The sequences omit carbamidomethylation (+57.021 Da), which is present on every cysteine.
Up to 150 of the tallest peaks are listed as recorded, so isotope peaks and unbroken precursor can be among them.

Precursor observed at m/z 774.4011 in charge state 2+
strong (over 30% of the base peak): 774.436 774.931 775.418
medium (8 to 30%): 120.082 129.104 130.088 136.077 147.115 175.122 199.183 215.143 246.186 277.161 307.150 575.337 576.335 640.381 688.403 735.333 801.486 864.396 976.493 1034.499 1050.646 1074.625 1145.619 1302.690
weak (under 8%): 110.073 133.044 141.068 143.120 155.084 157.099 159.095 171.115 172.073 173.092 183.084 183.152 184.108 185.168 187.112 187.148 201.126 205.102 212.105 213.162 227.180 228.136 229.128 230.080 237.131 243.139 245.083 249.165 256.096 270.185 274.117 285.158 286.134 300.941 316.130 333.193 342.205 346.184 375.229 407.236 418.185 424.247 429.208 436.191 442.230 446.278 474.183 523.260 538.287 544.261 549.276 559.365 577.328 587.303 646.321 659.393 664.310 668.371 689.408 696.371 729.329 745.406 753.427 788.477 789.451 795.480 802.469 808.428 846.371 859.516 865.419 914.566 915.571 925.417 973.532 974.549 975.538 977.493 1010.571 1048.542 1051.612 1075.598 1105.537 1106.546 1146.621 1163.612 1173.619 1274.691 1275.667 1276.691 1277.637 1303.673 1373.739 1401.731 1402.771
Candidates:
- GTDEACLIEILASR	90%
Modifications: only the fixed ones; Formula: C64H110N18O24S; Precursor error: +13.9 ppm; Backbone bonds with an ion: 10 of 13; Protein match: Annexin A11 (ANXA11, P50995); Protein positions: 289-302; Species: Homo sapiens
Matched peaks: Imm-C(cam) = 133.044, b2-H2O = 141.068, y1 = 175.122, b3-H2O = 256.096, y3 = 333.193, y4 = 446.278, b5 = 474.183, y5 = 559.365, y6 = 688.403, y6 13C = 689.408, y7 = 801.486, y8 = 914.566, y8 13C = 915.571, y9 = 1074.625, y10 = 1145.619, y10 13C = 1146.621, y11 = 1274.691

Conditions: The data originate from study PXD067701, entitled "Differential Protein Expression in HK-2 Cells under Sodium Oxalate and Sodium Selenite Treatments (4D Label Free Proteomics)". Sampled organism(s): Homo sapiens. Digestion: trypsin. Peptides were fragmented with HCD and the spectra were recorded on Q Exactive.